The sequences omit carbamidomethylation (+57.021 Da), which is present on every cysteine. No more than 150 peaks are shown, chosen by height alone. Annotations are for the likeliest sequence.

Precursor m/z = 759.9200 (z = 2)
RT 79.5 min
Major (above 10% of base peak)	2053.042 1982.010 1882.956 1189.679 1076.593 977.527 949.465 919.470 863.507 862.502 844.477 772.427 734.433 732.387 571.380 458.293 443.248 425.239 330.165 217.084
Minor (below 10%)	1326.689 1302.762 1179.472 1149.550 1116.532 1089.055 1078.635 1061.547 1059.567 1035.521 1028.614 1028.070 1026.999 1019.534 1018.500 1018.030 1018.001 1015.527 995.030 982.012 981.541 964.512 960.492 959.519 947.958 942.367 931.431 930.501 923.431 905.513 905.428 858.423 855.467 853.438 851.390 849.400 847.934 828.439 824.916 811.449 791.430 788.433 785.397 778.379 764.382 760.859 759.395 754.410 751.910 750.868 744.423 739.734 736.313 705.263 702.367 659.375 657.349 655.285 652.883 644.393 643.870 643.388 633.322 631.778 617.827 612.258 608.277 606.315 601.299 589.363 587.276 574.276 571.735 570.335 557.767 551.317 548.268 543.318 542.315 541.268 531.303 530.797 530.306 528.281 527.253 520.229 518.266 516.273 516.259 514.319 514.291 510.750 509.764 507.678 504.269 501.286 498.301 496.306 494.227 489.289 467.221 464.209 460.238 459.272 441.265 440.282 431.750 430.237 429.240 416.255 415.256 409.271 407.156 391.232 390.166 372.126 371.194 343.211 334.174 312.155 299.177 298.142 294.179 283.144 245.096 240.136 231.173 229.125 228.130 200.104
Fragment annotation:
217.084: b2
312.155: b3-H2O
330.165: b3
407.156: internal DQY
415.256: a4
425.239: b4-H2O
431.750: y7^2+
440.282: y4-H2O
441.265: y4-NH3
443.248: b4
458.293: y4
514.319: a5
542.315: b5
543.318: b5 13C
571.380: y5
657.349: b6
785.397: b7
862.502: y7
863.507: y7 13C
931.431: b8-NH3
959.519: y8-H2O
960.492: y8-NH3
977.527: y8
1059.567: y9-NH3
1061.547: b9
1076.593: y9
1189.679: y10
1302.762: y11
Rank 1: SELLVDQYLPLTK, probability 99%
Mods: none
Formula: C70H115N15O22
Mass error: -5.7 ppm
Matched intensity: 47%
Backbone bonds with an ion: 8 of 12
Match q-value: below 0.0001
Measured neutral mass: 1517.825 Da

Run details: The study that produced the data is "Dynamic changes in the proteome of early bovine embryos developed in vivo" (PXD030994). The sample was taken from Bos taurus. Enzymatic digestion was performed using trypsin. Spectra were acquired on timsTOF Pro.